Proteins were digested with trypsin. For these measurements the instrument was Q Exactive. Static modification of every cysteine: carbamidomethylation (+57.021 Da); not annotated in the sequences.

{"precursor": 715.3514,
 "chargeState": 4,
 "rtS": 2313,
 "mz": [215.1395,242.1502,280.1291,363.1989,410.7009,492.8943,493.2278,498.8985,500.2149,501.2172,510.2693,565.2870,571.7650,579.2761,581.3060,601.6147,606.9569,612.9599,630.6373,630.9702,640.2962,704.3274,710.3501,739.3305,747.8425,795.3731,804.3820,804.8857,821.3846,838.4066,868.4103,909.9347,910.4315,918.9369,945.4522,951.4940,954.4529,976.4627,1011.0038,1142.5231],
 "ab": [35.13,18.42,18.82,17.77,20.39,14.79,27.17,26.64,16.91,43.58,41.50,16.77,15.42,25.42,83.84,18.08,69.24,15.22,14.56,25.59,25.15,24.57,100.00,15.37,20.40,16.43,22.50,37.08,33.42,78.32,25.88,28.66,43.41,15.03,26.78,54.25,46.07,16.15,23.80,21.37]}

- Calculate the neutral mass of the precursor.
  Mass (neutral) 2857.376 Da, computed as (m/z − 1.00728) × 4.

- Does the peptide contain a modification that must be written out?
  No, there is none to report.

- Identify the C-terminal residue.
  R, that is, arginine.

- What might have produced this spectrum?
  1. HKERESPYDHQSLQTALQEAFTSR [near certain, 99%]

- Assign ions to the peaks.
  internal LQ = 242.1502; y3+ = 363.1989; y7-H2O++ = 410.7009; b12+++ = 498.8985; y4+ = 510.2693; b9++ = 571.7650; b14+++ = 579.2761; y5+ = 581.3060; b15+++ = 612.9599; b10++ = 640.2962; b11++ = 704.3274; y6+ = 710.3501; b12-NH3++ = 739.3305; b12++ = 747.8425; b13-H2O++ = 795.3731; b13++ = 804.3820; b13++ isotope = 804.8857; y7-NH3+ = 821.3846; y7+ = 838.4066; b14++ = 868.4103; b15-H2O++ = 909.9347; b15-NH3++ = 910.4315; b15++ = 918.9369; b16-H2O++ = 945.4522; y8+ = 951.4940; b16++ = 954.4529; b17++ = 1011.0038; b9+ = 1142.5231

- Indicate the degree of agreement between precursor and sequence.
  The error is +0.8 ppm, given a calculated m/z of 715.3509.

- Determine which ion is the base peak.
  m/z 710.3501 is y6+: the last 6 residues (EAFTSR), charge 1+.

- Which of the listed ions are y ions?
  y3, y4, y5, y6, y7 and y8.

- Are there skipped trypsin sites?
  2; cleavage was missed after K2 and R4.